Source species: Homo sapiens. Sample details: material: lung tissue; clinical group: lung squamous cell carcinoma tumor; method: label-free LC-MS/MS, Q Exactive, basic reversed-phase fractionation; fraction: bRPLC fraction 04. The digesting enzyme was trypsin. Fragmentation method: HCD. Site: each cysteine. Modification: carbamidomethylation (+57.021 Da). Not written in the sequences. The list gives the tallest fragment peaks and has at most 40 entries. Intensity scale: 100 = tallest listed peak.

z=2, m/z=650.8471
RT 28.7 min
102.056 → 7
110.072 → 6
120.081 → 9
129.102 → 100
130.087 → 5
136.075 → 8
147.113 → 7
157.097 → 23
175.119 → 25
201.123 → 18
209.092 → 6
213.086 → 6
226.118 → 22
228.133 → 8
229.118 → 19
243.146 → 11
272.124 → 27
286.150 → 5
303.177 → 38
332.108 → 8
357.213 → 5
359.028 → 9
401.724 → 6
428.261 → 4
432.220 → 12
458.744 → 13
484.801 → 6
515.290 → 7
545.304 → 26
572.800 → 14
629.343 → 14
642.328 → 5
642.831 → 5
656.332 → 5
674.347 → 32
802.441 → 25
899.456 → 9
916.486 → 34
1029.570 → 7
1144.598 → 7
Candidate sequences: {"(carb)-IDINKEIEQR": "99%"}
Modified residues: carbamylation on the N-terminus; Formula: C54H93N17O20; Theoretical neutral mass: 1299.6783 Da; Error: +1.1 ppm; Intensity explained: 82%; Backbone bonds with an ion: 9 of 9; Organism: Homo sapiens; Stretches of unproven order: none
Interpreted peaks:
immonium E 102.056
a_1 129.102
b_1 157.097
y_1 175.119
int DI-CO 201.123
int IN 228.133
int DI 229.118
int NK 243.146
b_2 272.124
y_2-NH3 286.150
y_2 303.177
a_3 357.213
y_6^2 401.724
y_3 432.220
y_7^2 458.744
y_8^2 515.290
y_4 545.304
y_9^2 572.800
p-NH3^2 642.328
p-NH3^2 iso1 642.831
y_5-H2O 656.332
y_5 674.347
y_6 802.441
y_7-NH3 899.456
y_7 916.486
y_8 1029.570
y_9 1144.598